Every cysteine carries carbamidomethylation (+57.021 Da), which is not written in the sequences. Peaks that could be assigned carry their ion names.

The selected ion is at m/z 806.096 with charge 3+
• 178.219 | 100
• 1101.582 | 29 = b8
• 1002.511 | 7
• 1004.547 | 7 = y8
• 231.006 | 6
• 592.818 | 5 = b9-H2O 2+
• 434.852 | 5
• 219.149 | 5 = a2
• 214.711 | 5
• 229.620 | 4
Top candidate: FVK[GG]EIQNQTLPVDFFAHLR
Confidence: 60%
Other contenders: none in contention
Observed mass: 2415.266 Da

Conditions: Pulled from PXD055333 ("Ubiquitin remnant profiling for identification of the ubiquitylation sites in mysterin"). The biological source of the sample is Homo sapiens. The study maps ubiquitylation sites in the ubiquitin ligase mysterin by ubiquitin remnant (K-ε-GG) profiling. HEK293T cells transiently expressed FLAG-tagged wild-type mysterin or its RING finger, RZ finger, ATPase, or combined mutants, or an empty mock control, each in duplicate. Sample conditions: strain: HEK293T; material: cells; genotype: mysterin RING finger mutant (H4014N) overexpression; extract: K-ε-GG ubiquitin remnant peptide enrichment. Digestion of the proteins employed trypsin. Instrument used: Orbitrap Fusion Lumos. Fragmentation used: HCD.